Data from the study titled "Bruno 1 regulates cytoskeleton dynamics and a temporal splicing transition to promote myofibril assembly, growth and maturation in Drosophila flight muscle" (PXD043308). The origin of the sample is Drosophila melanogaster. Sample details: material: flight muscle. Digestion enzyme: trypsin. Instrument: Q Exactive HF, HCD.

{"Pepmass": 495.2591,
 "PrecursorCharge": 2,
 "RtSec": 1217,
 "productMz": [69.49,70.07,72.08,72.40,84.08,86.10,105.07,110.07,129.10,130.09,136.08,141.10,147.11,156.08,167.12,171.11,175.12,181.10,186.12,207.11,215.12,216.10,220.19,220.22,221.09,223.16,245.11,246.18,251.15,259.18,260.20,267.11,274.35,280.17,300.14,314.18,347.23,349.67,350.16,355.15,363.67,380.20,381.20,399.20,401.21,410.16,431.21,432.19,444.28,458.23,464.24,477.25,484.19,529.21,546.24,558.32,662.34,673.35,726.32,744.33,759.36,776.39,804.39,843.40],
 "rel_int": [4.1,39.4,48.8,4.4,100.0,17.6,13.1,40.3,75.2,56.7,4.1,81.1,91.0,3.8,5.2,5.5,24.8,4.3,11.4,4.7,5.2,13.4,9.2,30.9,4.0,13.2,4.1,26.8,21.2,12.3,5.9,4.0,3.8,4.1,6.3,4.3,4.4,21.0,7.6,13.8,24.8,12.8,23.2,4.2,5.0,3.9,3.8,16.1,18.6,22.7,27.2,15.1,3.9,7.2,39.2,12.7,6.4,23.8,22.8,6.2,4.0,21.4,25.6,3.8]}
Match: K(cam)MDNPTVK, 0.70; (cam)-KMDNPTVK, 0.15
Positional isomers that this scan does not fully resolve.
Protein: Glycerol-3-phosphate dehydrogenase (Gpo1, Q7K569); Protein positions: 292-299; Neutral mass: 988.504 Da
Fragment matches (best match): 70.07 imm. P | 72.08 imm. V | 84.08 imm. K-NH3 | 129.10 y1-H2O | 130.09 y1-NH3 | 147.11 y1 | 246.18 y2 | 300.14 b2-NH3 | 347.23 y3 | 363.67 b6-H2O 2+ | 432.19 b3 | 444.28 y4 | 529.21 b4-NH3 | 546.24 b4 | 558.32 y5 | 673.35 y6 | 726.32 b6-H2O | 744.33 b6 | 804.39 y7 | 843.40 b7